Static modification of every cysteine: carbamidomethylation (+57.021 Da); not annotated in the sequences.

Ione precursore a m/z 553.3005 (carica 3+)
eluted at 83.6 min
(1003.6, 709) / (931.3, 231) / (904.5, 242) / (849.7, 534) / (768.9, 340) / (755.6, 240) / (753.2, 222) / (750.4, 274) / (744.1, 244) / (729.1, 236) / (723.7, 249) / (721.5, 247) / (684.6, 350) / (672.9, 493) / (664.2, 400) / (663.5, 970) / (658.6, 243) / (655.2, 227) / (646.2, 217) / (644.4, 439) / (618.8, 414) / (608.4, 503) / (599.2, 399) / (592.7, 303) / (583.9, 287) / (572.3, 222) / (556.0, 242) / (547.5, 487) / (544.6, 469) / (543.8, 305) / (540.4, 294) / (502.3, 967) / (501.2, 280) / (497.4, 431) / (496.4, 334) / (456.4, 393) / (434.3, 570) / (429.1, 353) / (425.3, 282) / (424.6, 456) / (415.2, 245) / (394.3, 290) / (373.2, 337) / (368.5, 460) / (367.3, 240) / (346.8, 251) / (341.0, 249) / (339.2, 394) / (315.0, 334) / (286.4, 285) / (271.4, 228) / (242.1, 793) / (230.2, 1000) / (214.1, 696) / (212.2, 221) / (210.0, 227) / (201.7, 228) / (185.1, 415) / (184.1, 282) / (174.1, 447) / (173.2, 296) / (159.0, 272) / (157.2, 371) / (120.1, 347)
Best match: NSLQIVTAFLHMQR
Match probability: 99%
Calculated monoisotopic mass: 1656.8770 Da; Mass error: +1.6 ppm; Intensity explained: 30%; Cleavages seen: 7 of 13; Measured neutral mass: 1656.880 Da; Order not shown by the fragments: N1-S2, T7-L10, M12-R14
Matched peaks: {"434.3": "y3", "286.4": "y4^2+", "1003.6": "y8", "502.3": "y8^2+", "368.5": "y9^3+", "608.4": "y10^2+", "729.1": "y12^2+", "315.0": "b3", "655.2": "b6", "544.6": "b10^2+", "157.2": "y1-H2O", "184.1": "b2-H2O", "425.3": "b4-H2O", "174.1": "a2", "415.2": "a4", "547.5": "parent-H2O^3+", "120.1": "imm. F"}

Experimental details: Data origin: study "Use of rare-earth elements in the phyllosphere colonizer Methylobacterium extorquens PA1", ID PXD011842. The material is from Methylorubrum extorquens PA1. Proteins were subjected to digestion with trypsin. Setup: Orbitrap Fusion, HCD. Fragment masses are of low resolution, good to about 0.5 m/z.